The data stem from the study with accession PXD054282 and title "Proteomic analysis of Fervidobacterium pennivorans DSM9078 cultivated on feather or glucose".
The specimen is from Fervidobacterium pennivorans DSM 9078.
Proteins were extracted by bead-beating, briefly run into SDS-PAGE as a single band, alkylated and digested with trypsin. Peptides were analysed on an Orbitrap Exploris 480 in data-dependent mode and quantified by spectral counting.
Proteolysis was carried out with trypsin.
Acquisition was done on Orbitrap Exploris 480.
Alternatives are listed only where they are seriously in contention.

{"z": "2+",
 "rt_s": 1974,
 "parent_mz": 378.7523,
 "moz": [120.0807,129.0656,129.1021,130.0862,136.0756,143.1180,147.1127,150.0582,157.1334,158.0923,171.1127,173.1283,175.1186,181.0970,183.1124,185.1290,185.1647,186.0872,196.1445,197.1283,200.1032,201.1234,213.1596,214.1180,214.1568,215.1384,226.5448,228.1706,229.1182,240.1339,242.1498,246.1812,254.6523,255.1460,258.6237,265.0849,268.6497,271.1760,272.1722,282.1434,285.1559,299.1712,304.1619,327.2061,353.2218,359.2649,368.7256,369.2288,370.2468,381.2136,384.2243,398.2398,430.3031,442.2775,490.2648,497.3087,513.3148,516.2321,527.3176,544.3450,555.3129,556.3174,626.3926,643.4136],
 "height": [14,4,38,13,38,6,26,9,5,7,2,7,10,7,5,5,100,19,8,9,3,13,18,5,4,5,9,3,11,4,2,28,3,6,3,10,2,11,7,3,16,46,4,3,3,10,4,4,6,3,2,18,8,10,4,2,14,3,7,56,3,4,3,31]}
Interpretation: LVNALVK
Reliability: weak
Close rivals: IVNALVK - weak
Ions assigned for the first candidate: y1 +K 147.1127, y2 +V 246.1812, y3 +L 359.2649, y4 +A 430.3031, y5 +N 544.3450, y6 +V 643.4136, b2 +LV 213.1596, b3 +N 327.2061, b4 +A 398.2398, y1-H2O 129.1021, y1-NH3 130.0862, y2-H2O 228.1706, y5-NH3 527.3176, y6-NH3 626.3926, b4-NH3 381.2136, a2 185.1647, a4 370.2468, internal AL-CO 157.1334, internal NA-CO 158.0923, internal AL 185.1290, internal NA 186.0872, internal VN 214.1180, internal VNA 285.1559, internal NAL 299.1712